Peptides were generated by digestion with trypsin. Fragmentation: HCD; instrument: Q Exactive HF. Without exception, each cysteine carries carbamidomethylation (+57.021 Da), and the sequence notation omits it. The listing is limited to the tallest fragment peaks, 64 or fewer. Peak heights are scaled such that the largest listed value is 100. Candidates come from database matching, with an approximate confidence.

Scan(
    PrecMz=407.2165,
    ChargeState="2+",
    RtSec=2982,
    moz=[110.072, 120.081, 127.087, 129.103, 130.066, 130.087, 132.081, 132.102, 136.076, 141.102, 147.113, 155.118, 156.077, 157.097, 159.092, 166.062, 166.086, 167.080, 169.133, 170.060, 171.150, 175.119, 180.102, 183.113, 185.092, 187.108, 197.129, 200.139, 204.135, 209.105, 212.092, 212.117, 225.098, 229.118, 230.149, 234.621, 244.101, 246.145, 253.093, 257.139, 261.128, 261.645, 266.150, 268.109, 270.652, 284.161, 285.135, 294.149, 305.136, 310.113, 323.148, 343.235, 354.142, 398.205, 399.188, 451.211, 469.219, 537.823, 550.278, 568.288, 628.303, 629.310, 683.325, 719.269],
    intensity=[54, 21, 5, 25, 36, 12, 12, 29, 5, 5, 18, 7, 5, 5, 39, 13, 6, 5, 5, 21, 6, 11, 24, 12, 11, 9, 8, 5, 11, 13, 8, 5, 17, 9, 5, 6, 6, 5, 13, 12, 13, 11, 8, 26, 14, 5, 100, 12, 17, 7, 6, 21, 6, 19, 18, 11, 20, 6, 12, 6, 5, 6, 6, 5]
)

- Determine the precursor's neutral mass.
  It comes to 812.418 Da, via (m/z − 1.00728) × 2.

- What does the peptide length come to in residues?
  7 residues long.

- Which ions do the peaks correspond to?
  132.10,y1+ +L
246.15,y2+ +N
285.14,b2+ +FH
469.22,b4+ +PS
568.29,b5+ +V
229.12,y2-NH3+
451.21,b4-H2O+
550.28,b5-H2O+
257.14,a2+
266.15,PSV-H2O internal
284.16,PSV internal
398.21,PSVN internal
110.07,imm(H)
120.08,imm(F)

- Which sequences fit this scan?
  1. FHPSVNL | fairly confident

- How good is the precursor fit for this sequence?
  With a calculated m/z of 407.2163, the error comes to +0.4 ppm.

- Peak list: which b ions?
  b2, b4 and b5.

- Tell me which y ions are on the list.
  y1 and y2.

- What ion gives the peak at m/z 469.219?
  Assignment for m/z 469.219: b4+, i.e. the first 4 residues (FHPS), charge 1+.